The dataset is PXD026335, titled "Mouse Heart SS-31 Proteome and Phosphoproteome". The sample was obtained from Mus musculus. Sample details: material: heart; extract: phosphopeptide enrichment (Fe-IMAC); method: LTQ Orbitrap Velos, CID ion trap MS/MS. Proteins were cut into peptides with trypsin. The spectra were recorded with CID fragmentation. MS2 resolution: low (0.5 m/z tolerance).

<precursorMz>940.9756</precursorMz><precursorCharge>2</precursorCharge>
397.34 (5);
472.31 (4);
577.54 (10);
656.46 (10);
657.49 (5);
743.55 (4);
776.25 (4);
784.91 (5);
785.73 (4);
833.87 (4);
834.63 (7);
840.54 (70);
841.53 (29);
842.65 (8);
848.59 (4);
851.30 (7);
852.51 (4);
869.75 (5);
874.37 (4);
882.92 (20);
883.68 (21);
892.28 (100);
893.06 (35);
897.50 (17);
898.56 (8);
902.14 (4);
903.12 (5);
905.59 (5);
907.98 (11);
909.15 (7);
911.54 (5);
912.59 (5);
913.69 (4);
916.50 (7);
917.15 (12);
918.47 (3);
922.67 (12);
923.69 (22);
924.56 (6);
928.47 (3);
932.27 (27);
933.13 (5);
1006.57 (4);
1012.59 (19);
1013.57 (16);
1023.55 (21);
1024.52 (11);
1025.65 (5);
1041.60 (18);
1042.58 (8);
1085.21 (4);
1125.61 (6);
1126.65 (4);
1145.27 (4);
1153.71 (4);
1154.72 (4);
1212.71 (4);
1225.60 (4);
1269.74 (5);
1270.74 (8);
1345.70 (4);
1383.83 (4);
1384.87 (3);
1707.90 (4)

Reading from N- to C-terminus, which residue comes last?
Arginine, symbol R.

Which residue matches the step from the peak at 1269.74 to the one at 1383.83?
The peaks are 114.09 apart, matching asparagine (N) with residue mass 114.04.

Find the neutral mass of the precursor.
1879.937 Da. Working: subtract the proton mass 1.00728 from the m/z, then multiply by 2.

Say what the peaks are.
y4+ (472.31); y6+ +PS (656.46); y7+ +S (743.55); y8+ +P (840.54); y10+ +AT (1012.59); y11+ +L (1125.61); y12+ +S (1212.71); y13+ +G (1269.74); y14+ +N (1383.83); y18++ (892.28); b4+ (397.34); b11+ (1041.60); b13+ +PS (1225.60); y18-H2O++ (883.68); b10-H2O+ (922.67); b11-H2O+ (1023.55); b10-NH3+ or y9-H2O+ (923.69); precursor-H2O++ (932.27); y6+ M+1 (657.49); y8+ M+1 (841.53); b11-H2O+ M+1 (1024.52); b11+ M+1 (1042.58); y11+ M+1 (1126.65); y14+ M+1 (1384.87)

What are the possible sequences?
- PALDTNGSLATPSPSPEAR: 99%

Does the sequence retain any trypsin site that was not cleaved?
Count: 0.

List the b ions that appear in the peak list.
b4, b11 and b13.